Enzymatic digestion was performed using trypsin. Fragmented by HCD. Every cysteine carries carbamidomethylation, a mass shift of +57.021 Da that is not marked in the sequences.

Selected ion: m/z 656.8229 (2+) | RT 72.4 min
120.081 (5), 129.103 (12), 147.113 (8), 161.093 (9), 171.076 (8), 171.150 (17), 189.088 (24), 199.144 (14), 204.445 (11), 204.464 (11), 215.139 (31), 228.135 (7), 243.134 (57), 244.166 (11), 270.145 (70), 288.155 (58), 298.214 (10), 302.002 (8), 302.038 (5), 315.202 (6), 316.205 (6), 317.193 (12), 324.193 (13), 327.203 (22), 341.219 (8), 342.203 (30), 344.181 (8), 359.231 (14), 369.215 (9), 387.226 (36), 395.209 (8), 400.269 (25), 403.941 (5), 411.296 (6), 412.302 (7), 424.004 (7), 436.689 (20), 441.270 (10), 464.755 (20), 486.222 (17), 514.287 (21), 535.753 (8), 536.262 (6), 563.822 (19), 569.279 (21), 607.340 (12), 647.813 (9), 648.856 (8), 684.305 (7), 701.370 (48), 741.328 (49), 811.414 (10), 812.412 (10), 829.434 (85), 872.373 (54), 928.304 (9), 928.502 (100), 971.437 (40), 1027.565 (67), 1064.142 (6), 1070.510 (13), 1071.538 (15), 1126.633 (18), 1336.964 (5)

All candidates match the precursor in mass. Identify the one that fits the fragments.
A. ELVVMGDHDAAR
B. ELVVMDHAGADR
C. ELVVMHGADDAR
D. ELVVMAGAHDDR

A: ELVVMGDHDAAR. The counts of b and y ions that match are 13 for A, 10 for B, 10 for C and 10 for D.

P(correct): 0.99
Assignments:
  243.134 b2
  872.373 y8
  741.328 y7
  971.437 y9
  215.139 a2
  342.203 b3
  569.279 y5
  436.689 y8^2
  486.222 y9^2
  1070.510 y10
  324.193 b3-18
  317.193 y3
  441.270 b4
  647.813 precursor-18^2
  535.753 y10^2
  684.305 y6